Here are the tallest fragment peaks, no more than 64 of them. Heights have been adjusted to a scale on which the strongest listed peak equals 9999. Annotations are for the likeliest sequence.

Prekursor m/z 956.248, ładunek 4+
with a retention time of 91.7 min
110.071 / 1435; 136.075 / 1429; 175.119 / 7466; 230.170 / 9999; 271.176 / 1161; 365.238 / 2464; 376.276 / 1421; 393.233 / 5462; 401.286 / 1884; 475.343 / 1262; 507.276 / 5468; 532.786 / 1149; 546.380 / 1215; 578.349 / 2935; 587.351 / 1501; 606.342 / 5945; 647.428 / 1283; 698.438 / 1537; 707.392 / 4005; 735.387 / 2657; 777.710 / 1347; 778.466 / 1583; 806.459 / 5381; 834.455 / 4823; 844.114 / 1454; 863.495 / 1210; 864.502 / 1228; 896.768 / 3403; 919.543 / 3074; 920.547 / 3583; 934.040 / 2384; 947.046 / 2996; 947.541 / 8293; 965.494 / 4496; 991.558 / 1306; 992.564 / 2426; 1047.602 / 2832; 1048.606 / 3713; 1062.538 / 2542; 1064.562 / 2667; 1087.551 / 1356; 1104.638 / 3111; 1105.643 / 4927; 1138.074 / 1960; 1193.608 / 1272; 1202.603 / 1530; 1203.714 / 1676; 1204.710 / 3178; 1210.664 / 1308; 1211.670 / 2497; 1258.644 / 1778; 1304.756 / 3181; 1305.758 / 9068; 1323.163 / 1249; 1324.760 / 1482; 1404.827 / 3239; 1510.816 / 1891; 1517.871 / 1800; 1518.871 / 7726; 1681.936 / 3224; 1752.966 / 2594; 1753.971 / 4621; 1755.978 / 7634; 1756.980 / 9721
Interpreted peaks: {"230.170": "whole tag", "175.119": "y1", "834.455": "b6", "965.494": "b7", "1064.562": "b8", "735.387": "b5", "1062.538": "y10", "1138.074": "y18(2+)", "1258.644": "y20(2+)", "844.114": "b18(3+)", "110.071": "imm H", "1087.551": "y17(2+)", "1323.163": "y21(2+)"}
Suggested sequence: [TMT6plex]-VFDSGVMVIELQTHK[TMT6plex]EEEMVASALETVSER
Posterior probability: 90%
Competing matches: n/a
Mods: a TMT 6/10/11-plex tag on the N-terminus and a TMT 6/10/11-plex tag on K15
Elemental formula: C160[13C]8H275N39[15N]2O55S2
Theoretical neutral mass: 3820.9633 Da
Explained intensity: 21%
Bond coverage: 11 of 29
Source protein: Vacuolar protein-sorting-associated protein 36 (Vps36, Q91XD6)
Location: 305-334
Order not shown by the fragments: V1-G5, L11-Q12, H14-E18, M19-V20, A21-E29
Likely also present: [TMT6plex]-YNVTVIQYIGELLR (2+, m/z 955.55): y3 401.286, b2 507.276, y5 587.351, b3 606.342, b4 707.392, b5 806.459, y7 863.495, b6 919.543, y8 991.558, b7 1047.602, y9 1104.638, y10 1203.714, b8 1210.664, y11 1304.756, y13 1517.871

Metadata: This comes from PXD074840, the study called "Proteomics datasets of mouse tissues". Source organism: Mus musculus. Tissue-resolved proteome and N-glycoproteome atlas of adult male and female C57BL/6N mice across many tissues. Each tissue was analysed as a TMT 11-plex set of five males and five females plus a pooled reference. Experimental condition: strain: C57BL/6N; sex: male and female mixed in TMT set. The protein sample was treated with trypsin for digestion. Fragmentation: HCD; instrument: Orbitrap Exploris 240.